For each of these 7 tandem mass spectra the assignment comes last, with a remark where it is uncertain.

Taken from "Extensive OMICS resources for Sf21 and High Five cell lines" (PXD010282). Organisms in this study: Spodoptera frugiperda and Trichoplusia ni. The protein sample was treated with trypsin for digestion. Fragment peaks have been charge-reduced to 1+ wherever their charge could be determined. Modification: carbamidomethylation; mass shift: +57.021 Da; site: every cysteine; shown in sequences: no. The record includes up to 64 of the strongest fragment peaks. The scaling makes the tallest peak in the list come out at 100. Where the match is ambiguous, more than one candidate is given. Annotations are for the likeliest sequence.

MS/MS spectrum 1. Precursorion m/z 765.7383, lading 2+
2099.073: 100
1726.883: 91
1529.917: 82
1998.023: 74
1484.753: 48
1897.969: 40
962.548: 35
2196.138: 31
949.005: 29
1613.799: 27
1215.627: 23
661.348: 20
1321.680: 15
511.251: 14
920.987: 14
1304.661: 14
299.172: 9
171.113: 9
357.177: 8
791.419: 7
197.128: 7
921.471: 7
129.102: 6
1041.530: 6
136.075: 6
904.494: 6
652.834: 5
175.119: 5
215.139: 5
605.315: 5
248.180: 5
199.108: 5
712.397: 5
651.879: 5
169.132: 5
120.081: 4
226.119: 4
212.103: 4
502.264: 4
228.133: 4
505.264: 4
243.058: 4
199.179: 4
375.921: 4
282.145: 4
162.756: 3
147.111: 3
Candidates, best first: unassigned
Observed mass: 1529.462 Da

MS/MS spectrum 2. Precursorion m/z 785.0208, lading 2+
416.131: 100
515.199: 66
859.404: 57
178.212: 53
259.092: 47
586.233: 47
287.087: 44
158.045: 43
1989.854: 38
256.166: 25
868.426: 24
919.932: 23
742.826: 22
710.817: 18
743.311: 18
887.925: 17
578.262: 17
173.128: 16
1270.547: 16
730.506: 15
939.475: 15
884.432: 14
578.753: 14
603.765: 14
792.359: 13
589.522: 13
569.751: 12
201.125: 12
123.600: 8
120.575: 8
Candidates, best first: unassigned
Observed mass: 1568.027 Da

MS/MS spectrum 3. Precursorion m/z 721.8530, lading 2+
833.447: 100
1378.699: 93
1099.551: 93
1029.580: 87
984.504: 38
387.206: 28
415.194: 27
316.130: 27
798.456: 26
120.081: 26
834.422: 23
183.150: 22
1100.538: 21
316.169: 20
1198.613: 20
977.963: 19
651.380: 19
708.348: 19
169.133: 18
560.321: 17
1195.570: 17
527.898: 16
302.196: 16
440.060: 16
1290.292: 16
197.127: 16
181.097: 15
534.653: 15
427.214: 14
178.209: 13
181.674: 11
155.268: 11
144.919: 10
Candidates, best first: none found
Observed mass: 1441.691 Da

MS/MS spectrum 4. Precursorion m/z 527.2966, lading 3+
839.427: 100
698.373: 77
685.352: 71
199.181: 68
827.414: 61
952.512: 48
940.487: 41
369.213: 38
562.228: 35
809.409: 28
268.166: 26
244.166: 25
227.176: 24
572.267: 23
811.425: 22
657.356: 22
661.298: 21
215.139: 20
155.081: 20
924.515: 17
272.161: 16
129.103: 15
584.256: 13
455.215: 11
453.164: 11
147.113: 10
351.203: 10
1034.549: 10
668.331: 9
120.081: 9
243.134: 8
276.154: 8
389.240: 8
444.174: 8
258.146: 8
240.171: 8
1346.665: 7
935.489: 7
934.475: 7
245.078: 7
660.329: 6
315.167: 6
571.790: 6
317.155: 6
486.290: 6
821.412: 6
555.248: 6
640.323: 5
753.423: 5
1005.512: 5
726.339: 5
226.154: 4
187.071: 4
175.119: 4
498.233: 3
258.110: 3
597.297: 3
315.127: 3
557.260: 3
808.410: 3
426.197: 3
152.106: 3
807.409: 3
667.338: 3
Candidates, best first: unknown
Observed mass: 1578.868 Da

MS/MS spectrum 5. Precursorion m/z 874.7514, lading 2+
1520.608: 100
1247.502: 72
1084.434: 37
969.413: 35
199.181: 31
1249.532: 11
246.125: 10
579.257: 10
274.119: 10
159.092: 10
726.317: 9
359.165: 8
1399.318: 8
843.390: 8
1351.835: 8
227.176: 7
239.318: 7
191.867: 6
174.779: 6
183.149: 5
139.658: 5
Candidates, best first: unassigned
Observed mass: 1747.488 Da

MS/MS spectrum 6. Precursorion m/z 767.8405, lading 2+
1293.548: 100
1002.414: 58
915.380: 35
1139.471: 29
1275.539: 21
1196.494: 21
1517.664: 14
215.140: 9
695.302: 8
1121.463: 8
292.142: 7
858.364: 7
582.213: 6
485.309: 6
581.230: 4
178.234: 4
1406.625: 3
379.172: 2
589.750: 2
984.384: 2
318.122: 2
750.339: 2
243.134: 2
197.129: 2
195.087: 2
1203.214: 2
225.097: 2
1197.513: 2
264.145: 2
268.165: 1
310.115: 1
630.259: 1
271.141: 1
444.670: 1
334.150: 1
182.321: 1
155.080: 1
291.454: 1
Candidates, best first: no confident match
Observed mass: 1533.666 Da

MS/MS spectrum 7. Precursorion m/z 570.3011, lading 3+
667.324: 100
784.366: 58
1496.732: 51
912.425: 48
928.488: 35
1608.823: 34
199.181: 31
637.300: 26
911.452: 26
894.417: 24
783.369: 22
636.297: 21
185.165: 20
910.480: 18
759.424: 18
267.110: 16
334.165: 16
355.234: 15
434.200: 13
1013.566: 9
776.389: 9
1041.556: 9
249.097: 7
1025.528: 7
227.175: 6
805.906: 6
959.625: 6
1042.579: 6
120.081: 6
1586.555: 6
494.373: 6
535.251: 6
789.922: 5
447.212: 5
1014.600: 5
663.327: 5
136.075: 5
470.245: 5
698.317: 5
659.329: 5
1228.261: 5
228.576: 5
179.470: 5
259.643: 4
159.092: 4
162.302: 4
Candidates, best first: unidentified
Observed mass: 1707.881 Da